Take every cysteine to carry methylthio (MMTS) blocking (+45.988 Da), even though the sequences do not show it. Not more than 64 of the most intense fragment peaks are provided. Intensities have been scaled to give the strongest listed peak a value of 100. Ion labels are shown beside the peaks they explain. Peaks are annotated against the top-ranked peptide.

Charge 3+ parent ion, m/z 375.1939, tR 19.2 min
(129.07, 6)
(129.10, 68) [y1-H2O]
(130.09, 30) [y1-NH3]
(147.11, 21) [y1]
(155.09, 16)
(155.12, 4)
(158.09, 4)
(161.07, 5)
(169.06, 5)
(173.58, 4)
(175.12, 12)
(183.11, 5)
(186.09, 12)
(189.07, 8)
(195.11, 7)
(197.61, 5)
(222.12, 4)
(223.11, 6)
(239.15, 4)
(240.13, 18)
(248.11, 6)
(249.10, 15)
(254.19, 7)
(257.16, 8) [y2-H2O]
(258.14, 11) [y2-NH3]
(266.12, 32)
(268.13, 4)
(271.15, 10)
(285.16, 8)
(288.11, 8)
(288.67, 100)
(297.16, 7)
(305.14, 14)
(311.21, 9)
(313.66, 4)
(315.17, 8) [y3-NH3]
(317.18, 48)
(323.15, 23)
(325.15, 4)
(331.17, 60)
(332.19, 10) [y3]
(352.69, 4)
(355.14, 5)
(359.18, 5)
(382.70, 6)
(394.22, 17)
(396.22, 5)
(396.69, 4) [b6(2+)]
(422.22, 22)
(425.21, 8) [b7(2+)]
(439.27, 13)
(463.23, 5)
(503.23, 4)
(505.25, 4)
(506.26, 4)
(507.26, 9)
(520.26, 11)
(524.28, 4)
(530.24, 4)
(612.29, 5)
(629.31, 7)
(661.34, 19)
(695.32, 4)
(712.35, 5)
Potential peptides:
  LYMNRNGQK - tentative

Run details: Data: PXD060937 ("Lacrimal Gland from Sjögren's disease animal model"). The biological material was derived from Mus musculus. For digestion, trypsin was used. Acquisition details: instrument Orbitrap Fusion ETD, fragmentation HCD.